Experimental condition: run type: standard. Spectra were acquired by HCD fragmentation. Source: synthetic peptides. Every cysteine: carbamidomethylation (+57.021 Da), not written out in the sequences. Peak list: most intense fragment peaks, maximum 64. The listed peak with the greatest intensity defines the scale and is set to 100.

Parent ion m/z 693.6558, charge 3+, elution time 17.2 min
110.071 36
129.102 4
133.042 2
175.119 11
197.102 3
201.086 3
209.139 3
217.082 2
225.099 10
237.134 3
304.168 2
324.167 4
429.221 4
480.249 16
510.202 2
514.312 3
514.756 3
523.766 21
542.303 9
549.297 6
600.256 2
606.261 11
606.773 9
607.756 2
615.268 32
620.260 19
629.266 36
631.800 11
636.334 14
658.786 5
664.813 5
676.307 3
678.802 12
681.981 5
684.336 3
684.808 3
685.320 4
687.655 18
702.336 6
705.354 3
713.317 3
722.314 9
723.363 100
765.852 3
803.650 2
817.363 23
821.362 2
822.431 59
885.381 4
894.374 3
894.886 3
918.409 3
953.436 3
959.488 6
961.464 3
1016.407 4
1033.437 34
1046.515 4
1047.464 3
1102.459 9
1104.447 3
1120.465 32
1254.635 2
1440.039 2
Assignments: 110.071 imm(H) | 133.042 imm(C(cam)) | 175.119 y1 | 197.102 internal SH-CO | 209.139 internal HV-CO | 217.082 internal DT | 225.099 internal SH | 237.134 internal HV | 324.167 internal SHV | 429.221 b4 | 480.249 y9++ | 514.312 a5 | 514.756 y10-H2O++ | 523.766 y10++ | 542.303 b5 | 549.297 y5 | 620.260 b11-H2O++ | 629.266 b11++ | 631.800 y12++ | 636.334 y6 | 678.802 b12++ | 687.655 prec-H2O+++ | 702.336 b6 | 705.354 y7-H2O | 713.317 b13-H2O++ | 722.314 b13++ | 723.363 y7 | 817.363 b7 | 822.431 y8 | 894.374 b17-H2O++ | 894.886 b17-NH3++ | 918.409 b8 | 959.488 y9 | 1016.407 b9-NH3 | 1033.437 b9 | 1046.515 y10 | 1102.459 b10-H2O | 1120.465 b10
Sequence: RASNICDTDSHVSSSTSVR (prob. 0.99)
Precursor error: +0.4 ppm | Bond coverage: 12 of 18